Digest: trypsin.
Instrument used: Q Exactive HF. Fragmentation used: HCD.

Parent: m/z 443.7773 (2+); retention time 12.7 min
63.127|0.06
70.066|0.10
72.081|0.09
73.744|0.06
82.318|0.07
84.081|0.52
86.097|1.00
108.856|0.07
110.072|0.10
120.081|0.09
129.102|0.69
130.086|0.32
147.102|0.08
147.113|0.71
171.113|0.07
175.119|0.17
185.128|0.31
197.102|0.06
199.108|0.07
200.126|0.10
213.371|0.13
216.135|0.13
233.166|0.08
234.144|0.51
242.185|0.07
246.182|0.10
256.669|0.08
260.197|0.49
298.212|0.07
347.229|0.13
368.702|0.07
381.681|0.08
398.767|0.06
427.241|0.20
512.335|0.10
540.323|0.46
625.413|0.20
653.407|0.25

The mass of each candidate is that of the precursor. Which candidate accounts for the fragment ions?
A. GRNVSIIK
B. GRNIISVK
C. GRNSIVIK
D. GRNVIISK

Chosen: D (GRNVIISK).

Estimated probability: 95%
Annotation: 72.081 [imm(V)], 84.081 [imm(K-17)], 86.097 [imm(L/I)], 129.102 [y1-18], 130.086 [y1-17], 147.113 [y1], 197.102 [b2-17], 216.135 [y2-18], 234.144 [y2], 347.229 [y3], 427.241 [b4], 540.323 [b5], 625.413 [a6], 653.407 [b6]